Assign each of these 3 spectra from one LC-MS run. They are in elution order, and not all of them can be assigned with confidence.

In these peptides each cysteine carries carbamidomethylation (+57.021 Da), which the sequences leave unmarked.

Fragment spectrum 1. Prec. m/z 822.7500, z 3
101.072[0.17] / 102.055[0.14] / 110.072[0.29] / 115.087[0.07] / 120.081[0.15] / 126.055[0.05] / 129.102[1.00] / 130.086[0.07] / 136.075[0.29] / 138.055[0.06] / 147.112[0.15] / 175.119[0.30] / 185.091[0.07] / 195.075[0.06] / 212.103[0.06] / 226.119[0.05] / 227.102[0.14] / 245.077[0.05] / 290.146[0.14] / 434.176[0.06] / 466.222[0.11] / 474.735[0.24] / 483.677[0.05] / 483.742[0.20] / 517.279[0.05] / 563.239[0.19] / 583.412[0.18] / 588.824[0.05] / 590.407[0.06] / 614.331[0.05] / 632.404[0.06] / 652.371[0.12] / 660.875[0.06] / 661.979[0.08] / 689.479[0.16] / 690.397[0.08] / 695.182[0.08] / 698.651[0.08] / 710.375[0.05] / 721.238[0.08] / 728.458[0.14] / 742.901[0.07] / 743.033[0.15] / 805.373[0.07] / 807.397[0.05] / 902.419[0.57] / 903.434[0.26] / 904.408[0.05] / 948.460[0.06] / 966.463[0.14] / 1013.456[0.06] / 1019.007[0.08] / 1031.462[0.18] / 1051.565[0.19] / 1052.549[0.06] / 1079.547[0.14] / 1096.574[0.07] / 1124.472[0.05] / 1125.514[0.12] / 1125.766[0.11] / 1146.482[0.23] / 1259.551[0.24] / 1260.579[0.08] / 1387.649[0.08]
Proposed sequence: QIRHESGASIKIDEPLEGSEDR
Est. probability: 0.90
Mods: none
Monoisotopic mass: 2465.2146 Da
Mass error: +5.5 ppm
Protein match: Heterogeneous nuclear ribonucleoprotein K (HNRNPK, P61978)
Species: Homo sapiens
Peak assignments:
* 175.12 = y1
* 290.15 = y2
* 563.24 = y5
* 805.37 = y7
* 902.42 = y8
* 1031.46 = y9
* 1146.48 = y10
* 1259.55 = y11
* 1387.65 = y12
* 966.46 = b9
* 483.74 = b9 2+
* 1079.55 = b10
* 660.88 = b12 2+
* 1013.46 = y9-H2O
* 948.46 = b9-H2O
* 474.74 = b9-H2O 2+
* 652.37 = b12-NH3 2+
* 101.07 = a1
* 1051.57 = a10
* 227.10 = int EP
* 245.08 = int DE
* 102.06 = immonium E
* 110.07 = immonium H

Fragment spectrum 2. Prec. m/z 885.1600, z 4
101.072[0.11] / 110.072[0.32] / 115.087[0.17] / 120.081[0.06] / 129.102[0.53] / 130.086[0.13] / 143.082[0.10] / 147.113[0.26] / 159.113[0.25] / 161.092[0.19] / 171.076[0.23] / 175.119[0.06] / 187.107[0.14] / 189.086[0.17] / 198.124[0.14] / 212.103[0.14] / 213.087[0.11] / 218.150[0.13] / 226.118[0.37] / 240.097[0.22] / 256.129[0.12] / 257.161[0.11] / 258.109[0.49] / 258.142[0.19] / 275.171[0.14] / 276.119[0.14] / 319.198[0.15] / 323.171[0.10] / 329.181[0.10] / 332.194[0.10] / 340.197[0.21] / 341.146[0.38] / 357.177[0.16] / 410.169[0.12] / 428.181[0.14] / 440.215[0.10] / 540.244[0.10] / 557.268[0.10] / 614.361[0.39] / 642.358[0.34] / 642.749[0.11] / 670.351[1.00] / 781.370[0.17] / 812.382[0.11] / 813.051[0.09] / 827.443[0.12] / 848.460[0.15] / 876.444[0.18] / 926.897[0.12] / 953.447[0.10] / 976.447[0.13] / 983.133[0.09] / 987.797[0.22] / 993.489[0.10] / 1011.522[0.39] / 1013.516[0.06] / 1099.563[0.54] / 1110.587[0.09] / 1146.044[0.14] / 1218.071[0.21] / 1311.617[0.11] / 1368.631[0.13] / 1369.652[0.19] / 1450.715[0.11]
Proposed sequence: TSSVSN(deam)PQDSVGSPCSRVGEEEHVYSFPNKQK
Est. probability: 0.40
Runners-up: TSSVSNPQ(deam)DSVGSPCSRVGEEEHVYSFPNKQK (0.40); TSSVSNPQDSVGSPCSRVGEEEHVYSFPNKQK via the M+1 peak (0.10)
Protein match: Paxillin (PXN, P49023)
Species: Homo sapiens
Peak assignments, taking the likeliest candidate:
* 147.11 = y1
* 275.17 = y2
* 614.36 = y5
* 848.46 = y7
* 1011.52 = y8
* 1110.59 = y9
* 1146.04 = y19 2+
* 1218.07 = y21 2+
* 812.38 = y21 3+
* 1368.63 = y24 2+
* 987.80 = y26 3+
* 189.09 = b2
* 276.12 = b3
* 129.10 = y1-H2O
* 130.09 = y1-NH3
* 257.16 = y2-H2O
* 258.14 = y2-NH3
* 171.08 = b2-H2O
* 258.11 = b3-H2O
* 357.18 = b4-H2O
* 161.09 = a2
* 340.20 = int PNK
* 341.15 = int N(deam)PQ
* 101.07 = immonium Q
* 110.07 = immonium H
* 120.08 = immonium F

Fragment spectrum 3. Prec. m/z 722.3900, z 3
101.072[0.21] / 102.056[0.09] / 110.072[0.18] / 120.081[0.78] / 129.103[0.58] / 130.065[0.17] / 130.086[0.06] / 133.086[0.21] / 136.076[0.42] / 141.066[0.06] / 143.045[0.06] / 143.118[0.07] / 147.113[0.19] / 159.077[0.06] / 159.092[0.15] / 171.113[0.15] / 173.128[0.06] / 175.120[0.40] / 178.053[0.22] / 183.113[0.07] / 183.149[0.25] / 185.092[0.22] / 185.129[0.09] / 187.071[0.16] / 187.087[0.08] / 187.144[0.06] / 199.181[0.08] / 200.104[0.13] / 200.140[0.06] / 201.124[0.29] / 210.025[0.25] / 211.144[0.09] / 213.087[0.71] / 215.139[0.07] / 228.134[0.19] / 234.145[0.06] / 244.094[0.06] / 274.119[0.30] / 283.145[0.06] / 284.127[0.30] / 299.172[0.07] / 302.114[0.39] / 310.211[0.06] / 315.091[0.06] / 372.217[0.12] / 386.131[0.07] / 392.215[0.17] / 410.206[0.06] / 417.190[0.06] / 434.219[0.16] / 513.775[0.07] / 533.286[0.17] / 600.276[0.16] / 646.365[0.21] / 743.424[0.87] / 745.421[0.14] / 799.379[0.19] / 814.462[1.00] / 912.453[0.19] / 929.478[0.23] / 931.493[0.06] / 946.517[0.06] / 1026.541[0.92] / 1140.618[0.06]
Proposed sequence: DWAQVQALLLPDAPLVCVR via the M+1 peak
Est. probability: 0.90
Mods: only the fixed ones
Monoisotopic mass: 2163.1510 Da
Protein match: Immunity-related GTPase family Q protein (IRGQ, Q8WZA9)
Species: Homo sapiens
Peak assignments:
* 175.12 = y1
* 434.22 = y3
* 533.29 = y4
* 646.37 = y5
* 743.42 = y6
* 372.22 = y6 2+
* 814.46 = y7
* 929.48 = y8
* 1026.54 = y9
* 513.78 = y9 2+
* 302.11 = b2
* 600.28 = b5
* 799.38 = b7
* 912.45 = b8
* 417.19 = y3-NH3
* 274.12 = a2
* 159.08 = int DA-CO
* 183.15 = int LP-CO
* 185.09 = int PD-CO
* 185.13 = int AL
* 187.07 = int DA
* 200.10 = int AQ
* 200.14 = int QV-CO
* 211.14 = int LP
* 213.09 = int PD
* 228.13 = int QV
* 284.13 = int PDA
* 299.17 = int AQV
* 310.21 = int PLV
* 101.07 = immonium Q
* 159.09 = immonium W

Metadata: Material from Homo sapiens was analysed. Primary human peripheral blood mononuclear cells were activated inflammatorily, and some were further treated with dexamethasone to study proteome changes caused by inflammation and counter-regulation by the drug. This dataset holds the cytoplasmic protein fractions of stimulated cells from three donors, each measured in several parts with duplicate injections. Experimental condition: material: peripheral blood mononuclear cells; treatment: inflammatory stimulation; extract: cytoplasmic protein fraction; method: Q Exactive, shotgun LC-MS/MS. Protease for the digest: trypsin. MS2 fragmentation method: HCD.